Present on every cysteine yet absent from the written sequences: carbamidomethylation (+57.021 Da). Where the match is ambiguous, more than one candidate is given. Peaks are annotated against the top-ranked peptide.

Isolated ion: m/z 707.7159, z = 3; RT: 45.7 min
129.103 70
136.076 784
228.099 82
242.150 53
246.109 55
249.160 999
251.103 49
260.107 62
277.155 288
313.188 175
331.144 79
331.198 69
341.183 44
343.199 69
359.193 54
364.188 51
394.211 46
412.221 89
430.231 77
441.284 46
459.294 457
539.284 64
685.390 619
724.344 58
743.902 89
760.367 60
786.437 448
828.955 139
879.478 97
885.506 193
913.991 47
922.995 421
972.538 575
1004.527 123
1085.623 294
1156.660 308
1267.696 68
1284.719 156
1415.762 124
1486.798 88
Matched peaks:
459.29	y_4+
685.39	y_6+
343.20	y_6++
786.44	y_7+
885.51	y_8+
972.54	y_9+
1085.62	y_10+
1156.66	y_11+
1284.72	y_12+
1415.76	y_13+
1486.80	y_14+
743.90	y_14++
828.96	y_16++
879.48	y_17++
923.00	y_18++
1004.53	y_19++
277.16	b_2+
364.19	b_3+
129.10	y_1-H2O+
441.28	y_4-H2O+
1267.70	y_12-NH3+
913.99	y_18-H2O++
249.16	a_2+
228.10	internal STG-H2O
242.15	internal GLA
246.11	internal STG
251.10	internal YS
260.11	internal MQ
313.19	internal QAL
331.14	internal AMQ
359.19	internal STGL
539.28	internal PEPSK
136.08	imm Y
Likeliest peptide: IYSTGLAMQALSVTPEPSKK (99%)
Molecular formula: C94H157N23O30S; Precursor mass error: +3.4 ppm; Intensity explained: 94%; Bond coverage: 14 of 19; Neutral mass: 2120.126 Da; Order not fixed by the main ion series: G5-L6, P15-E16, P17-K20

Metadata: The origin of the sample is Homo sapiens. Fragmentation was done with HCD.